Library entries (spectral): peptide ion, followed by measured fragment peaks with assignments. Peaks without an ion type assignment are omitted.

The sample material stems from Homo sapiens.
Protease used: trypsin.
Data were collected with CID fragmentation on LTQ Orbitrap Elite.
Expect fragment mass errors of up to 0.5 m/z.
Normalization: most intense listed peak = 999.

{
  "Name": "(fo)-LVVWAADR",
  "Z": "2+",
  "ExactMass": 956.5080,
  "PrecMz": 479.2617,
  "peaks": [[618.3, 999, "y5"], [470.2, 536, "prec-18^2"], [340.2, 476, "b3"], [432.2, 432, "y4"], [668.3, 319, "b6"], [526.3, 299, "b4"], [597.3, 295, "b5"], [361.2, 262, "y3"], [717.4, 174, "y6"], [290.1, 172, "y2"], [359.2, 154, "y6^2"], [241.1, 152, "b2"], [433.3, 35, "y4 iso1"], [669.3, 35, "b6 iso1"], [213.1, 30, "a2"], [619.1, 27, "y5 iso1"], [159.1, 17, "immonium W"]]
}
Chance of being right: 90%